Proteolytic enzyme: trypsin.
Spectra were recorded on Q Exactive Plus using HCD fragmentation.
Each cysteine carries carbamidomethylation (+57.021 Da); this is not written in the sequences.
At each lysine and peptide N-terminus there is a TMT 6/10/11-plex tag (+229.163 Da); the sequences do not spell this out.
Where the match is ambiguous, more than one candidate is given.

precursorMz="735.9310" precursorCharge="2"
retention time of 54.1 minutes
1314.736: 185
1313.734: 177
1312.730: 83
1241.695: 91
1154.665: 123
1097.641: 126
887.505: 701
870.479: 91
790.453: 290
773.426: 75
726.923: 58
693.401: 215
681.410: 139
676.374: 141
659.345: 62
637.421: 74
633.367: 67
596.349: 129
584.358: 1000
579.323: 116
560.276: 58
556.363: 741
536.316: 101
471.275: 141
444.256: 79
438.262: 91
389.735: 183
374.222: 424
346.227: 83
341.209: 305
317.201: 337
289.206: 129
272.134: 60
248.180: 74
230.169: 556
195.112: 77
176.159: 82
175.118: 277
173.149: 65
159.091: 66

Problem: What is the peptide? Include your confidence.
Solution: SGPLPPPPPINR (confident)

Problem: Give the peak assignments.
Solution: y1+ (175.118); y5+ (596.349); y6+ (693.401); y7+ (790.453); y8+ (887.505); y8++ (444.256); y10+ (1097.641); y11+ (1154.665); b1+ (317.201); b2+ (374.222); b3+ (471.275); b4+ (584.358); b5+ (681.410); y2-NH3+ (272.134); y5-NH3+ (579.323); y6-NH3+ (676.374); y7-NH3+ (773.426); y8-NH3+ (870.479); a1+ (289.206); a2+ (346.227); a4+ (556.363); prec-H2O++ (726.923); internal PP (195.112); whole tag (230.169)